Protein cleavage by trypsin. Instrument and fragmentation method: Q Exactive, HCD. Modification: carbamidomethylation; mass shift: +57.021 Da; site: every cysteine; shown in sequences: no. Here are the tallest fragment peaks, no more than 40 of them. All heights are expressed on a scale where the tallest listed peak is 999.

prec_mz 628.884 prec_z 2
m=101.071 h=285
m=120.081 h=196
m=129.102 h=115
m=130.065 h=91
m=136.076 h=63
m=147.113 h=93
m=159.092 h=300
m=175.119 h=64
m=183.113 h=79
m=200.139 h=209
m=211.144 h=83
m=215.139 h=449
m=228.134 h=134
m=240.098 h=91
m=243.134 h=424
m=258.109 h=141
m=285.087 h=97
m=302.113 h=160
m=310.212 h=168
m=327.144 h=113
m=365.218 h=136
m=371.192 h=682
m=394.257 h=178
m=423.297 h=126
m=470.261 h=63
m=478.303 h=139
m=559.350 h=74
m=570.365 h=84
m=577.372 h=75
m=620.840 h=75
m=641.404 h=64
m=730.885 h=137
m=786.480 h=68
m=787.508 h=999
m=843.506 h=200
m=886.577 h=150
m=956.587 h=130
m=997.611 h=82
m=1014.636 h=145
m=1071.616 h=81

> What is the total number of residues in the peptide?
11 residues.

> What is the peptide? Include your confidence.
- IEQVPLVLFAK - 0.99

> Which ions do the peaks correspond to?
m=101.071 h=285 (Imm-Q)
m=120.081 h=196 (Imm-F)
m=129.102 h=115 (y1-H2O+)
m=130.065 h=91 (n/a)
m=136.076 h=63 (n/a)
m=147.113 h=93 (y1+)
m=159.092 h=300 (n/a)
m=175.119 h=64 (n/a)
m=183.113 h=79 (n/a)
m=200.139 h=209 (y2-H2O+)
m=211.144 h=83 (int PL)
m=215.139 h=449 (a2+)
m=228.134 h=134 (int QV)
m=240.098 h=91 (int EQ-H2O)
m=243.134 h=424 (b2+)
m=258.109 h=141 (int EQ)
m=285.087 h=97 (n/a)
m=302.113 h=160 (n/a)
m=310.212 h=168 (int VPL)
m=327.144 h=113 (n/a)
m=365.218 h=136 (y3+)
m=371.192 h=682 (b3+)
m=394.257 h=178 (y7++)
m=423.297 h=126 (int PLVL)
m=470.261 h=63 (b4+)
m=478.303 h=139 (y4+)
m=559.350 h=74 (n/a)
m=570.365 h=84 (int PLVLF)
m=577.372 h=75 (y5+)
m=620.840 h=75 (n/a)
m=641.404 h=64 (int PLVLFA)
m=730.885 h=137 (n/a)
m=786.480 h=68 (n/a)
m=787.508 h=999 (y7+)
m=843.506 h=200 (n/a)
m=886.577 h=150 (y8+)
m=956.587 h=130 (n/a)
m=997.611 h=82 (y9-NH3+)
m=1014.636 h=145 (y9+)
m=1071.616 h=81 (n/a)
Probable second peptide in the scan: WDLGGGITLVAR, 2+, precursor 629.35. Ions: y1+ 175.119, b2+ 302.113, y8+ 786.480, y9+ 843.506, y10+ 956.587, y11+ 1071.616